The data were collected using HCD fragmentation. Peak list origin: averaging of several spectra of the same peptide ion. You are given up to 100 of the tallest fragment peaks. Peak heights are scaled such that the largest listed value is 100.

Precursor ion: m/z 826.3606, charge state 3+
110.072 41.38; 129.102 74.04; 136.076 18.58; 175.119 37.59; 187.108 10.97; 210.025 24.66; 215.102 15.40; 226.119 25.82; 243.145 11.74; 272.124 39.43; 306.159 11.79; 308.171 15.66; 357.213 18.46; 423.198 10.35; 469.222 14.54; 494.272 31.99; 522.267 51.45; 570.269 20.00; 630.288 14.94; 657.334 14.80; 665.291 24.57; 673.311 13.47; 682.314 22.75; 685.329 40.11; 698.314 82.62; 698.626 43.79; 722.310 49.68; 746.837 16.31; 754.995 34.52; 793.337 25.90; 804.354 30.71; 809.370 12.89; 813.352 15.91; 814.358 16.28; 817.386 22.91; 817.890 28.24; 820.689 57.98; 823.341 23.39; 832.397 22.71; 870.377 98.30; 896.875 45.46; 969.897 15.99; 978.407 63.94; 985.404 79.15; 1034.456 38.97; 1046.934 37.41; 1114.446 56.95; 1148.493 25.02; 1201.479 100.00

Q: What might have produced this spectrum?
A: VDGLHYFSDNKSEDGDQTYMR
Probability correct: 99%

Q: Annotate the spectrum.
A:
* 1201.479 = y10
* 870.377 = y7
* 985.404 = y8
* 978.407 = y16^2
* 820.689 = precursor-NH3^3
* 1114.446 = y9
* 522.267 = b5
* 722.310 = y12^2
* 896.875 = y15^2
* 110.072 = immonium H
* 685.329 = b6
* 272.124 = b3
* 1034.456 = b9
* 175.119 = y1
* 1046.934 = y17^2
* 754.995 = y19^3
* 494.272 = a5
* 804.354 = b14^2
* 793.337 = y20^3
* 1148.493 = b10
* 665.291 = y11^2
* 823.341 = y14^2
* 682.314 = b12^2
* 832.397 = b7
* 570.269 = y4
* 136.076 = immonium Y
* 746.837 = b13^2
* 814.358 = y6 13C
* 969.897 = y16-NH3^2
* 813.352 = y6
* 308.171 = internal-GLH
* 215.102 = b2
* 630.288 = b11-NH3^2
* 657.334 = a6
* 469.222 = y3
* 673.311 = b12-H2O^2
* 306.159 = y2
* 243.145 = internal-NK
* 187.108 = a2
* 423.198 = internal-DGLH